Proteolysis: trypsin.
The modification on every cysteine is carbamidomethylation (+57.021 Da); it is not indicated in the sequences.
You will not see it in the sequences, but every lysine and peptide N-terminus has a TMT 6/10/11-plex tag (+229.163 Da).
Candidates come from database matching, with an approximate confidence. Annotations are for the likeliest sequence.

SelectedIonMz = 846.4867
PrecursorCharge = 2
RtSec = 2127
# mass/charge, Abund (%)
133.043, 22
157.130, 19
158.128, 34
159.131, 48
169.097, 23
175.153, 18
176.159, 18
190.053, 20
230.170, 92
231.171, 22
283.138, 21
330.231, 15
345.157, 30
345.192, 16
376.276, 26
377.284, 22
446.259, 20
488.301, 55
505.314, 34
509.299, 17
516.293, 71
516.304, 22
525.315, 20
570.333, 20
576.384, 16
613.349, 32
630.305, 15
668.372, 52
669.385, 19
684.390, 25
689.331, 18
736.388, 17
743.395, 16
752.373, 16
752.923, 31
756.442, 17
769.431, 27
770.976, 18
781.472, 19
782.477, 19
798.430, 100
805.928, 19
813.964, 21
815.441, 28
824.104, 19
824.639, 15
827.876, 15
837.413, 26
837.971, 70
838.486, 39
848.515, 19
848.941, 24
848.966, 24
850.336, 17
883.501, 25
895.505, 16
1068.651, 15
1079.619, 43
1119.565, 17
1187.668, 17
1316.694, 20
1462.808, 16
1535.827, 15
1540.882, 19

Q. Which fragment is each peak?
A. 376.276 y1 +K; 505.314 y2 +E; 668.372 y3 +Y; 781.472 y4 +L; 1079.619 y7 +ANI; 516.293 b4; 613.349 b5 +P; 684.390 b6 +A; 798.430 b7 +N; 1187.668 b10 +ILY; 1316.694 b11 +E; 488.301 y2-NH3; 330.231 a2; 837.971 precursor-NH3^2; 283.138 internal PAN; 230.170 tag ion; 231.171 tag ion isotope; 782.477 y4 isotope

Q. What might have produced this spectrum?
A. GASAPANILYEK - confident, 99%

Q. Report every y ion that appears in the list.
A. y1, y2, y3, y4 and y7.

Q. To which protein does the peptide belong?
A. transketolase (HaLaN_17110, A0A699ZBN7, Haematococcus lacustris), residues 733 to 744 (shared; other genes: 1).

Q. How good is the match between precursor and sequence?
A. With a calculated m/z of 846.4903, the error comes to -4.2 ppm.

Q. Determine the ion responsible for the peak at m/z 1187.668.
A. m/z: 1187.668 | Ion: b10 | Description: the first 10 residues (GASAPANILY), charge 1+